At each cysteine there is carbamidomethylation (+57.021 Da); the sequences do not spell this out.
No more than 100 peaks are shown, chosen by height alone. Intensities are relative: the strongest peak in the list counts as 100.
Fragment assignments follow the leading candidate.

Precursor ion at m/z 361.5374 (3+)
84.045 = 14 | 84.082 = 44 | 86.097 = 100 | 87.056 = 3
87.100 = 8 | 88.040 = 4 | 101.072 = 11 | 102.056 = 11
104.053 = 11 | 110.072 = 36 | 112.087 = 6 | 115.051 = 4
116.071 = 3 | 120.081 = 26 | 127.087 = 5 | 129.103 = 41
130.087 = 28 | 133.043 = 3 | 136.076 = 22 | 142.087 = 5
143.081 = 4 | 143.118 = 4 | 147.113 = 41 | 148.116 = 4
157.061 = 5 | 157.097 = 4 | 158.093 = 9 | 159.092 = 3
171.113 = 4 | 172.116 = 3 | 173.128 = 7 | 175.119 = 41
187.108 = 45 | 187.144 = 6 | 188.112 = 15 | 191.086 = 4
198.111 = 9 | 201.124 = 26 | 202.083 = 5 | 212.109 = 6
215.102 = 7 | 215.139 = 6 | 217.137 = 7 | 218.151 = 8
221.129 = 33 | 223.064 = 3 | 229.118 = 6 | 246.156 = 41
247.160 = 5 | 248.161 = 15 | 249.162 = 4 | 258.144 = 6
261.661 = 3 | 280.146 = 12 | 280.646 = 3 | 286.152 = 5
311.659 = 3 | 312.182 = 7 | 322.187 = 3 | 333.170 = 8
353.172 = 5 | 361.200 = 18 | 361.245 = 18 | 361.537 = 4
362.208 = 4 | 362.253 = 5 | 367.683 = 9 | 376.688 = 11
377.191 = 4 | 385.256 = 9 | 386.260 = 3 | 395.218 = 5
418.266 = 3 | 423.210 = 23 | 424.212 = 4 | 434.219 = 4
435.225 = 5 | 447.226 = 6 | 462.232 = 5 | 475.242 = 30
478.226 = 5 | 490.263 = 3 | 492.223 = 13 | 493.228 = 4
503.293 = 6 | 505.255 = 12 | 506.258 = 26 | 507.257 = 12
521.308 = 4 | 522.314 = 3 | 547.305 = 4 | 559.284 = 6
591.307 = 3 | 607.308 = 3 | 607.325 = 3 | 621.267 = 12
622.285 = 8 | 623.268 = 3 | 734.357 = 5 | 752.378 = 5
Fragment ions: 147.113 (y1 +K); 218.151 (y2 +A); 418.266 (y4 +SI); 547.305 (y5 +E); 286.152 (b2 +RE); 423.210 (b3 +H); 212.109 (b3^2); 333.170 (b5^2 +LE); 376.688 (b6^2 +S); 129.103 (y1-H2O); 130.087 (y1-NH3); 201.124 (y2-NH3); 322.187 (y6-NH3^2); 734.357 (b6-H2O); 367.683 (b6-H2O^2); 395.218 (a3); 361.537 (parent^3); 84.045 (imm. E-H2O); 84.082 (imm. K-NH3); 86.097 (imm. L/I); 102.056 (imm. E); 110.072 (imm. H); 112.087 (imm. R-NH3); 87.100 (imm. L/I isotope); 148.116 (y1 isotope); 377.191 (b6^2 isotope); 424.212 (b3 isotope)
First choice: REHLESIAK
Confidence: 99%
Modifications: none; Theoretical neutral mass: 1081.5880 Da; Explained intensity: 41%; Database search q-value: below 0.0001; Observed mass: 1081.590 Da; Order not fixed by the main ion series: R1-E2

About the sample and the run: enzyme=trypsin. Note that fragmentation was by HCD.